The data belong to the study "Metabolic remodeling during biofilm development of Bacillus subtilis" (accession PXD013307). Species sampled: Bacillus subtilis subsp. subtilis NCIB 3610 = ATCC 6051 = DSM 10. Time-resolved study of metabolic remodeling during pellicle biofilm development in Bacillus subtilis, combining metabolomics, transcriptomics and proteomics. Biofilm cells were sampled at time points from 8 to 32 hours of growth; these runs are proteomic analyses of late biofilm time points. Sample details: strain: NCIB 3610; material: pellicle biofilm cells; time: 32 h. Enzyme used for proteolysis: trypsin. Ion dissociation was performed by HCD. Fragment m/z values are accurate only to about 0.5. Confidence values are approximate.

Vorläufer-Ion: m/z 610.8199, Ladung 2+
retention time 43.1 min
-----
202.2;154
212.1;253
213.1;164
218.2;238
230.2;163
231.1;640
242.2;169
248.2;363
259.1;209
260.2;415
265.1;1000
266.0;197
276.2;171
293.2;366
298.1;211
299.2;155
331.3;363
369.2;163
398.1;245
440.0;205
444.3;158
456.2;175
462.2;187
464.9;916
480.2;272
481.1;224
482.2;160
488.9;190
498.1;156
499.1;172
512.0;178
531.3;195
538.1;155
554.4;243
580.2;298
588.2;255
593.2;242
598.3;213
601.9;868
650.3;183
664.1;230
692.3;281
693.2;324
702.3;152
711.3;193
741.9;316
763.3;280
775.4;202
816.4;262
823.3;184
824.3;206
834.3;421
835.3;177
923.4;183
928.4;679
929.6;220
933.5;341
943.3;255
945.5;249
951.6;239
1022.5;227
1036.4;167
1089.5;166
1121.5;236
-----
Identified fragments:
y2 +KA 218.2
y3 +L 331.3
y5 +TV 531.3
y8 +PNW 928.4
y8(2+) 464.9
b2 +YE 293.2
a2 265.1
prec-H2O(2+) 601.9
y8 M+1 929.6
Match: YEPNWTVLKA, toss-up
Measured neutral mass: 1219.625 Da